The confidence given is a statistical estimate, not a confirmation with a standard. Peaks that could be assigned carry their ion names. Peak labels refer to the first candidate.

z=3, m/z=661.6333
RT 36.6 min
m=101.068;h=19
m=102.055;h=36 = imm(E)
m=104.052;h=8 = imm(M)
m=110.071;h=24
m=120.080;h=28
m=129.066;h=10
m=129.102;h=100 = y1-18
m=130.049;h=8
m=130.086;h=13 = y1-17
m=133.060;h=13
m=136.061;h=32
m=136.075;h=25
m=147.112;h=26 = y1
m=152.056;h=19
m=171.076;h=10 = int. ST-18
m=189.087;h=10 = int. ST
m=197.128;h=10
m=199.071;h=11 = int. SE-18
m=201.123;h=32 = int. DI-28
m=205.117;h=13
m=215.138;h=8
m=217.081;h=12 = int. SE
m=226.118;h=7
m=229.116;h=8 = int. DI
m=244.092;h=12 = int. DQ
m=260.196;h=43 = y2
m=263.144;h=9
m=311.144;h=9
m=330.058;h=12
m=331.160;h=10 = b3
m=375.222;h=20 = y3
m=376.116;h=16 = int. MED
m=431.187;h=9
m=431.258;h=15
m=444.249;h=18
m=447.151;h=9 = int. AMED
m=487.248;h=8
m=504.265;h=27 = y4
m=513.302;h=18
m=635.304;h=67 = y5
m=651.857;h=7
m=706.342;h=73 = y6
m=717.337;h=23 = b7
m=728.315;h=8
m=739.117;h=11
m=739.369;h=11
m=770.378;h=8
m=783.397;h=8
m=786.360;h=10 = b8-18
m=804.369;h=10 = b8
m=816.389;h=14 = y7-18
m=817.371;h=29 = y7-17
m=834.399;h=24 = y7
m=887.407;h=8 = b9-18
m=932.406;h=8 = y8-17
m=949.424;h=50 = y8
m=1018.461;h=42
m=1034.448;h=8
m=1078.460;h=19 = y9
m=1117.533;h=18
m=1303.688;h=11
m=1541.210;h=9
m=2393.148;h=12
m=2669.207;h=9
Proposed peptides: {"SKDIGSESTEDQAMEDIK": "high"}
PTMs: none
Molecular formula: C79H131N21O36S
Calculated monoisotopic mass: 1981.8786 Da
Mass error: -0.3 ppm
Bond coverage: 12 of 17
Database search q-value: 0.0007
From protein: Alpha-S1-casein (CSN1S1, P02662)
Species: Bos taurus

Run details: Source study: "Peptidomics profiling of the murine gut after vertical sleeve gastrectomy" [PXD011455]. Species of origin: Mus musculus. The study asks whether raised plasma GLP-1 and PYY after bariatric surgery come from changes in gut hormone production. Peptides were profiled in stomach, intestinal regions and pancreas of mice after vertical sleeve gastrectomy or sham surgery. The sample: extract: 80% acetonitrile supernatant, HLB solid phase extraction, reduced and alkylated peptides. Undigested sample; no protease applied. The instrument used was Q Exactive.